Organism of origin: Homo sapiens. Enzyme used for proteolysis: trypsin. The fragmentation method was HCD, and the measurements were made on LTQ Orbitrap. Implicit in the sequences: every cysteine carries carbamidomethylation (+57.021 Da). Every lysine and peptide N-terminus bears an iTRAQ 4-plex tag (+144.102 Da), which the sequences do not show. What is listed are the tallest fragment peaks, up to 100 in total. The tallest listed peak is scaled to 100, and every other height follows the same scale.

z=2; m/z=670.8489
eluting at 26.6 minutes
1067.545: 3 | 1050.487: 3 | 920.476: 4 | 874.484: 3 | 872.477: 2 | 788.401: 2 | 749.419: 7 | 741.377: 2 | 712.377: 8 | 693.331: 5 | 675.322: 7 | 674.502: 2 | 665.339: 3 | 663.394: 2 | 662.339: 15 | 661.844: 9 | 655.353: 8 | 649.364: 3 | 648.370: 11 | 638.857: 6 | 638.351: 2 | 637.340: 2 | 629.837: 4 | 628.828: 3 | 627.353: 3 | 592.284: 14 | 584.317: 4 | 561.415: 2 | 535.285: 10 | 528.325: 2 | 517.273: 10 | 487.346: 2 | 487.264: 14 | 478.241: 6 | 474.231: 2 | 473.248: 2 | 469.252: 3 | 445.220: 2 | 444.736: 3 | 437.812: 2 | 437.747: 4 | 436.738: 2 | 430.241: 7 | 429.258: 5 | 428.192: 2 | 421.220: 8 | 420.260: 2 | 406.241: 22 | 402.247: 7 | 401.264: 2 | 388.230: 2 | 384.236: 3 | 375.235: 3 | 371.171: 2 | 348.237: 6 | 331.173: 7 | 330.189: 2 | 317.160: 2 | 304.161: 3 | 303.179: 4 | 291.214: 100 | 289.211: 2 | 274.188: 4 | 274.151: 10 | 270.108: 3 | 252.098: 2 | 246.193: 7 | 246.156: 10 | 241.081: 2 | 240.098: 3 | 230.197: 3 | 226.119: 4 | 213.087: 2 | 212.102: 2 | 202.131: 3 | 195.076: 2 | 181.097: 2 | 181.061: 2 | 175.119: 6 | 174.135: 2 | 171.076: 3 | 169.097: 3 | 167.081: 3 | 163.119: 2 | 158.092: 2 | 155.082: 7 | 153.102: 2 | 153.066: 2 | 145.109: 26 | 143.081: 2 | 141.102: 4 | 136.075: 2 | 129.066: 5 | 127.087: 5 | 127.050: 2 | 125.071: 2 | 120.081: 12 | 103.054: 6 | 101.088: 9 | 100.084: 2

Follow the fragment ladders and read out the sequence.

The precursor appears at m/z 670.8489 with charge 2+; its neutral mass is 1339.683 Da.

With water plus a proton (19.018) as the starting point, the y ladder from the C-terminus reads:
y1 291.214: +272.196 = K(+144.10)
y2 406.241: +115.027 = D
y3 535.285: +129.044 = E
y4 648.370: +113.085 = L/I
y5 749.419: +101.049 = T
y7 920.476: +171.057 = a gap that fits G + N (order open)
y8 1067.545: +147.069 = F
Remaining mass between the last y ion and MH+: 273.15 = E with the terminal +144.10

The b series goes from the N-terminus, and its starting value is a proton (1.007):
b1 274.151: +273.144 = E with the terminal +144.10
b2 421.220: +147.069 = F
b3 478.241: +57.021 = G
b4 592.284: +114.043 = N
b5 693.331: +101.047 = T
b ion 1050.487: +357.156 = an open gap
Final b -> MH+ less water: 272.19 = K(+144.10)

EFGNTLEDK matches; calculated mass 1339.686 Da. Note that the steps do not separate L from I.

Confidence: 0.99
Marked peaks: 120.08 is immonium F, 145.11 is intact tag, 246.16 is a1+, 274.15 is b1+, 274.19 is y1-NH3+, 291.21 is y1+, 388.23 is y2-H2O+, 406.24 is y2+, 421.22 is b2+, 478.24 is b3+, 517.27 is y3-H2O+, 535.29 is y3+, 592.28 is b4+, 648.37 is y4+, 661.84 is parent-H2O++, 662.34 is parent-NH3++, 665.34 is a5+, 675.32 is b5-H2O+, 693.33 is b5+, 749.42 is y5+, 788.40 is b6-H2O+, 920.48 is y7+, 1050.49 is b8+, 1067.55 is y8+